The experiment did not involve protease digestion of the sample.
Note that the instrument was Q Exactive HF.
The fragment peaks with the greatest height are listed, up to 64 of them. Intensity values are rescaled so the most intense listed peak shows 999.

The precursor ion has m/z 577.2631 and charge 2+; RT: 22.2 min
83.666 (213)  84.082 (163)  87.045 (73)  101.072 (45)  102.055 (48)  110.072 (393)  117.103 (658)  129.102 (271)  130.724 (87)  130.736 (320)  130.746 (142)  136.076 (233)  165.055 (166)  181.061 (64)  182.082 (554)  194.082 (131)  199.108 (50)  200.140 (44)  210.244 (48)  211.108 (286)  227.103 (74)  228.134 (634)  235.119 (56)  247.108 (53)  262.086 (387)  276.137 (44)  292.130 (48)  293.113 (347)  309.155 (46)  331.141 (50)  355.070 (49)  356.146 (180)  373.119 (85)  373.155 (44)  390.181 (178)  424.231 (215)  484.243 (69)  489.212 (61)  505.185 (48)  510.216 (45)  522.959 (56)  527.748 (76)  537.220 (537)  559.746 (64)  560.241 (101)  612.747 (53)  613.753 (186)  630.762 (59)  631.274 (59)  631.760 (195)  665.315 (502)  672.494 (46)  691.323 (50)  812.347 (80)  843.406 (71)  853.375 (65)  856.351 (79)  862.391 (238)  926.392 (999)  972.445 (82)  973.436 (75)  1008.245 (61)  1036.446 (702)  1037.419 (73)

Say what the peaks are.
182.082 y1 +Y, 537.220 y4 +PEE, 665.315 y5 +K, 812.347 y6 +M(+15.99), 926.392 y7 +N, 228.134 b2 +VQ, 489.212 b4 +NM(+15.99), 309.155 b5 2+ +K, 843.406 b7 +PE, 972.445 b8 +E, 293.113 y2-H2O, 862.391 y7-CH4SO, 1036.446 y8-H2O, 1037.419 y8-NH3, 211.108 b2-NH3, 200.140 a2, 199.108 int(PE-CO), 227.103 int(PE), 262.086 int(NM(+15.99)), 276.137 int(M(+15.99)K), 356.146 int(PEE), 390.181 int(NM(+15.99)K), 484.243 int(KPEE), 84.082 Imm-K-NH3, 101.072 Imm-Q, 102.055 Imm-E, 136.076 Imm-Y

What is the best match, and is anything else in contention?
VQNM(+15.99)KPEEY, probability 0.99

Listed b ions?
b2, b4, b5, b7 and b8.

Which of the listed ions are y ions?
y1, y4, y5, y6 and y7.